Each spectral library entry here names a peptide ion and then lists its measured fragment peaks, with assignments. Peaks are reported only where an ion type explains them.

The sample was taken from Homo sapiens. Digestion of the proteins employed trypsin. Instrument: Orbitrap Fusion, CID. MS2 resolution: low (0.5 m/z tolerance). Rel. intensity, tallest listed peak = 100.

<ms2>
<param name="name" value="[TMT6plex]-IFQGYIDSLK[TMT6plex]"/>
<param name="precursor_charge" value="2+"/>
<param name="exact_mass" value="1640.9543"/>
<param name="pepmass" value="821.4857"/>
<productMz>315.3 343.2 376.2 489.4 490.4 576.3 577.3 618.4 675.4 691.3 812.4 838.3 951.5 967.5 1024.5 1066.5 1067.5 1135.5 1248.7 1266.6 1299.7</productMz>
<intensity>6 24 19 7 20 100 8 23 7 18 45 12 9 8 33 90 11 9 10 8 55</intensity>
<assignment>"a_1" "b_1" "y_1" "y_2" "b_2" "y_3" "y_3 iso1" "b_3" "b_4" "y_4" "precursor-H2O 2+" "b_5" "b_6" "y_6" "y_7" "b_7" "b_7 iso1" "b_8-H2O or y_8-NH3" "b_9-H2O" "b_9" "y_9"</assignment>
</ms2>
Probability correct: 99%

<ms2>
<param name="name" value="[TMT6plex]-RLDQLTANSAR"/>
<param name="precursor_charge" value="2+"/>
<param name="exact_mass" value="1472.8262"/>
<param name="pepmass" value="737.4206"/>
<productMz>386.1 518.2 597.4 614.4 615.5 715.4 725.4 728.3 742.4 842.4 843.4 860.4 861.4 975.5 1027.6 1088.5 1089.6 1141.6 1281.7 1299.6 1300.6</productMz>
<intensity>7 5 7 100 5 17 3 20 3 9 9 77 6 7 2 18 2 5 3 17 5</intensity>
<assignment>"b_1" "y_5" "b_3-NH3" "b_3" "b_3 iso1" "y_7-NH3" "b_4-NH3" "precursor-H2O 2+" "b_4" "y_8-H2O" "y_8-NH3" "y_8" "y_8 iso1" "y_9" "b_7" "y_10" "y_10 iso1" "b_8" "b_10-H2O" "b_10" "b_10 iso1"</assignment>
</ms2>
Probability correct: 99%

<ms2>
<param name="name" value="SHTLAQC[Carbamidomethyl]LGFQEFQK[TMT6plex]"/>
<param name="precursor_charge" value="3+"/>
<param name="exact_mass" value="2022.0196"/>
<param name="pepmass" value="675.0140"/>
<productMz>326.1 376.2 377.2 454.9 504.3 505.3 558.2 613.4 622.4 638.4 651.3 686.8 693.5 751.5 757.6 760.8 780.3 798.3 824.4 908.4 911.4 968.4 1112.5 1115.5</productMz>
<intensity>14 100 13 13 85 14 19 13 53 17 69 65 15 23 12 40 32 12 79 14 15 14 12 17</intensity>
<assignment>"b_3" "y_1" "y_1 iso1" "y_5 2+" "y_2" "y_2 iso1" "b_10 2+" "y_8 2+ or b_11-H2O 2+" "b_11 2+" "b_6" "y_3" "b_12 2+" "y_9 2+" "b_13-H2O 2+" "y_10 2+" "b_13 2+" "y_4" "b_7" "b_14 2+" "y_5" "b_8" "b_9 or y_14 2+" "y_7" "b_10"</assignment>
</ms2>
Probability correct: 99%